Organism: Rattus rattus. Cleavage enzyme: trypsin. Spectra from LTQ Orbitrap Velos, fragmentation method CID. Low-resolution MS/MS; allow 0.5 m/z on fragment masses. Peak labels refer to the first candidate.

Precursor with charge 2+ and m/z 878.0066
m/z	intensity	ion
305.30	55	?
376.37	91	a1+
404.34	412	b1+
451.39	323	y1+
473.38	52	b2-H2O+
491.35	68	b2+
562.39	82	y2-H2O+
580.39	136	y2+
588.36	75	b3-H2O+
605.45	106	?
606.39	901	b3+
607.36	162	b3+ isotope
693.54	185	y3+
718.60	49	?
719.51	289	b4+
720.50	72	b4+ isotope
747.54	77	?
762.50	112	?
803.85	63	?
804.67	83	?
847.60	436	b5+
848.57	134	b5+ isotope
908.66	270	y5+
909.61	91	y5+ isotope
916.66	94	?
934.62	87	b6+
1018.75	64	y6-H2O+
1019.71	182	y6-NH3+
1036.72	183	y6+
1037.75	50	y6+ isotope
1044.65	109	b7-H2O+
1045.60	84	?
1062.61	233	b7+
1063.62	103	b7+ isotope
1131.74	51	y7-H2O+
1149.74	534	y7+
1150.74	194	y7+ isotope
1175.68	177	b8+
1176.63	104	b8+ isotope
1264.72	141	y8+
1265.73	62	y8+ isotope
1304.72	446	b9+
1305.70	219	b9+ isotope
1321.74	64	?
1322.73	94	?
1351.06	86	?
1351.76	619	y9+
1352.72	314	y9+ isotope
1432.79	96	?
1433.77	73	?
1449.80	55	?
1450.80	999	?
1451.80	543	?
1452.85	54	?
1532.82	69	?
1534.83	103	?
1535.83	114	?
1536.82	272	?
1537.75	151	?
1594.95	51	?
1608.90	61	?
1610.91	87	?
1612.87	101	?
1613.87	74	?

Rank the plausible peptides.
[+304.2054]-VSDIQSQLEK[+304.2054] (confidence 99%)